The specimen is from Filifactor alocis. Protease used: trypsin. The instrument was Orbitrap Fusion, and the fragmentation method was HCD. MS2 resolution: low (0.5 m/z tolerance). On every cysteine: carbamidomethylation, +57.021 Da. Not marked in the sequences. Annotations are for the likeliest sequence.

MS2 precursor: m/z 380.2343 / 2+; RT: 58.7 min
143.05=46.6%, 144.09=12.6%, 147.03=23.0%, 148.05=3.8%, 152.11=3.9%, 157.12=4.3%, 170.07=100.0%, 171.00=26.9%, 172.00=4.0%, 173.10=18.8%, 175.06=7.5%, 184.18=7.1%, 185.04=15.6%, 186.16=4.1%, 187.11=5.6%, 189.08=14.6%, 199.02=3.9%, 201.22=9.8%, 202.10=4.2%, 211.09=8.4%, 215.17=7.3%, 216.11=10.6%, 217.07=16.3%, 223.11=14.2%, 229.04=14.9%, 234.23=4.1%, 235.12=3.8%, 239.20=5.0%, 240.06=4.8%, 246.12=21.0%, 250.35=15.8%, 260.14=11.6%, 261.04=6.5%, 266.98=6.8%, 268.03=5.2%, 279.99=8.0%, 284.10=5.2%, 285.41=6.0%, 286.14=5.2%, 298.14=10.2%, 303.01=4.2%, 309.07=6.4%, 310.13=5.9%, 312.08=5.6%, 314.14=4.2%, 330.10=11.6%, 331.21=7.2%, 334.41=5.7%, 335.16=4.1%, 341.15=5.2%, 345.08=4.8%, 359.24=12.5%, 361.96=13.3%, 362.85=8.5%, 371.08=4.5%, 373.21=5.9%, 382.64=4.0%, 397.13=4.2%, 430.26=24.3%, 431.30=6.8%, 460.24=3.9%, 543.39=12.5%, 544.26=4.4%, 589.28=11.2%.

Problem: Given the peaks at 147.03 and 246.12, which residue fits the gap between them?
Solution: Difference 99.09, in line with valine (V) (residue mass 99.07).

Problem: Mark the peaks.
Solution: 147.03 (y1); 189.08 (a2); 199.02 (b2-H2O); 217.07 (b2); 246.12 (y2); 312.08 (b3-H2O); 330.10 (b3); 359.24 (y3); 430.26 (y4); 431.30 (y4+i); 543.39 (y5); 544.26 (y5+i)

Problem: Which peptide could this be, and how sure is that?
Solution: DTLALVK (0.99)

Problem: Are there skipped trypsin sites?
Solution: Missed cleavages: none.

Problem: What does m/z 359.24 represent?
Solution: The ion at m/z 359.24 is y3, corresponding to the last 3 residues (LVK), charge 1+.